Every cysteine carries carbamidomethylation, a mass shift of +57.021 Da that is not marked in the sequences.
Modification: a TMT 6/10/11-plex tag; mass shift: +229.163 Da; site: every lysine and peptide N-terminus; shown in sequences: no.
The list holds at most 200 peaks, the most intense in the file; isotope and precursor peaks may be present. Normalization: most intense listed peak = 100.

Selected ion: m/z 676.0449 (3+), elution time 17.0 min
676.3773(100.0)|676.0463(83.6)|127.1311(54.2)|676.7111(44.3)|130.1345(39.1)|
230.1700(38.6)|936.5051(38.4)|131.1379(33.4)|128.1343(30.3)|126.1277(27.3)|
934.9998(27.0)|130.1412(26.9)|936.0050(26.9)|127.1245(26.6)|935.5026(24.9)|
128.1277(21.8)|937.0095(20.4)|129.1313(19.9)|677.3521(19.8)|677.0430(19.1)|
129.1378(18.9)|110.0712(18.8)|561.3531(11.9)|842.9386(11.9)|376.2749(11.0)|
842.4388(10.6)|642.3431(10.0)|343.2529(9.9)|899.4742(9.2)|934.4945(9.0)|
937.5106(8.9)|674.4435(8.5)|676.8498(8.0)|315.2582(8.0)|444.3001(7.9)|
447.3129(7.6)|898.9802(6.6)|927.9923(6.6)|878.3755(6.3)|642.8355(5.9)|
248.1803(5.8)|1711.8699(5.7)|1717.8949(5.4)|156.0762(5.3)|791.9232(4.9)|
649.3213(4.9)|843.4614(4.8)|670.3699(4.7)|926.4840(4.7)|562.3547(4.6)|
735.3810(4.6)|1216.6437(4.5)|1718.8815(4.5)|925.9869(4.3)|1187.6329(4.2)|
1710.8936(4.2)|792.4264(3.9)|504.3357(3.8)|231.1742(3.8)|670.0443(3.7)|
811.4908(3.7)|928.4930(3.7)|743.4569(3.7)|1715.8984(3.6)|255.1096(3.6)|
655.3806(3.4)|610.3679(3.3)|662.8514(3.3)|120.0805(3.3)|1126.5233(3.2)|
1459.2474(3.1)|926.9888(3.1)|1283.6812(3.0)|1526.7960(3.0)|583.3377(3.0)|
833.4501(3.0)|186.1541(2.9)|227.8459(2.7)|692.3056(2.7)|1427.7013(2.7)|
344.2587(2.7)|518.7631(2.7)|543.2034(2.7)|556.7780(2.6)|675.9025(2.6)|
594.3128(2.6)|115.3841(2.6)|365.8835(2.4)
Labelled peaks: no ion series assigned
Leading candidate: no peptide assigned
Neutral mass: 2025.113 Da

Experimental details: Species of origin: Homo sapiens. Experimental condition: material: vitreous humor. The peptides come from proteins digested with trypsin. Acquired on Orbitrap Exploris 480 with HCD.